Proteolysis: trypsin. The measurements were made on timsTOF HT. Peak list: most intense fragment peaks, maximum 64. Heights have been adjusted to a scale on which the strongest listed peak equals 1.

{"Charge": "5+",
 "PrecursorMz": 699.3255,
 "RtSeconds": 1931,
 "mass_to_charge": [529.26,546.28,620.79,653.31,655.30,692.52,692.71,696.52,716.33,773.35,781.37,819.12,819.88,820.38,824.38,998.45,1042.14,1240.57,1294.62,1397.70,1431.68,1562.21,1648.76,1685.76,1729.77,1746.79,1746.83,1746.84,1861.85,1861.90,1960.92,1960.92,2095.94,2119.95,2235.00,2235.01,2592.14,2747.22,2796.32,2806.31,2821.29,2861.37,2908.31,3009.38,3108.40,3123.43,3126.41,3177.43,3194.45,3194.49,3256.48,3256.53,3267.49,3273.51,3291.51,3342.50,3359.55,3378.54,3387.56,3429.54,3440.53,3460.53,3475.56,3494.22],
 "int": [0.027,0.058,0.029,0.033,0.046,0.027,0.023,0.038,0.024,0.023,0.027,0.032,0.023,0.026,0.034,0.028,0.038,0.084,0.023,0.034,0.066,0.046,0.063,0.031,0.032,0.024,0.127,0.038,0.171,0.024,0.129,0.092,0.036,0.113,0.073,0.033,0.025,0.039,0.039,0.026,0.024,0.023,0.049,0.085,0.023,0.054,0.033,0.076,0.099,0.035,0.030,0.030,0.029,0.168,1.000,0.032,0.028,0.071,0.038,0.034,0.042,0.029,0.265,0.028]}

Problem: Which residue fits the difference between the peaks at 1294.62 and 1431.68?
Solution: Difference 137.06, in line with histidine (H) (residue mass 137.06).

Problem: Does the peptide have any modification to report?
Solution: Yes. On the peptide: carbamidomethylation on C14.

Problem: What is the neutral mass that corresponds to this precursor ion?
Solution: 3491.591 Da, where the mass equals 5 times (m/z − 1.00728).

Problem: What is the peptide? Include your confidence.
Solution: NSPANTSTKDLENC[Carbamidomethyl]VDVSEHQEKTFDHFSR
Posterior probability: 0.99

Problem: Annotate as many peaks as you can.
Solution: y4 at 546.28, b12-H2O^2+ at 620.79, y11^2+ at 716.33, b8 at 773.35, y13^2+ at 824.38, b10-H2O at 998.45, y10 at 1294.62, y11 at 1431.68, y26^2+ at 1562.21, precursor^2+ at 1746.79, y14 at 1746.83, y15 at 1861.85, y16 at 1960.92, y18 at 2235.00, y21 at 2592.14, y23 at 2821.29, y24 at 2908.31, y25 at 3009.38, y26 at 3123.43, y27-NH3 at 3177.43, y27 at 3194.45, y28-H2O at 3273.51, y28 at 3291.51, y29 at 3378.54